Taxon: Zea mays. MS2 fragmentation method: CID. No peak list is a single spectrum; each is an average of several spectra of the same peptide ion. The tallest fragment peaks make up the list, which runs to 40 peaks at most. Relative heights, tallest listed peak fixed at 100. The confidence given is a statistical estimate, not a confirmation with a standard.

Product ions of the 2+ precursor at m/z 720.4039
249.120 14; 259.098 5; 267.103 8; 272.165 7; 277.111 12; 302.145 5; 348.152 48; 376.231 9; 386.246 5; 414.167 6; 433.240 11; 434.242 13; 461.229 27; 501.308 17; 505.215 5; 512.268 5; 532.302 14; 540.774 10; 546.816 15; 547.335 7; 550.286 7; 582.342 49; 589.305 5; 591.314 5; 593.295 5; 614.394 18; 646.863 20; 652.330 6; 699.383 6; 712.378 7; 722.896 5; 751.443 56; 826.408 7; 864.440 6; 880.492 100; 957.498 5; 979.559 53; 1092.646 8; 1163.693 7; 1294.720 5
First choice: FEALVEHLNLVR, probability 0.99
Modified residues: none; Elemental formula: C66H106N18O18; Matched intensity: 78%; Bonds covered: 8 of 11
Interpreted peaks:
249.120 14 (a2); 259.098 5 (b2-H2O); 267.103 8 (internal EH); 272.165 7 (?); 277.111 12 (b2); 302.145 5 (?); 348.152 48 (b3); 376.231 9 (y6^2+); 386.246 5 (?); 414.167 6 (?); 433.240 11 (a4); 434.242 13 (?); 461.229 27 (b4); 501.308 17 (y4); 505.215 5 (?); 512.268 5 (?); 532.302 14 (?); 540.774 10 (?); 546.816 15 (y9^2+); 547.335 7 (?); 550.286 7 (?); 582.342 49 (y10^2+); 589.305 5 (?); 591.314 5 (?); 593.295 5 (?); 614.394 18 (y5); 646.863 20 (y11^2+); 652.330 6 (?); 699.383 6 (?); 712.378 7 (?); 722.896 5 (?); 751.443 56 (y6); 826.408 7 (b7); 864.440 6 (?); 880.492 100 (y7); 957.498 5 (?); 979.559 53 (y8); 1092.646 8 (y9); 1163.693 7 (y10); 1294.720 5 (?)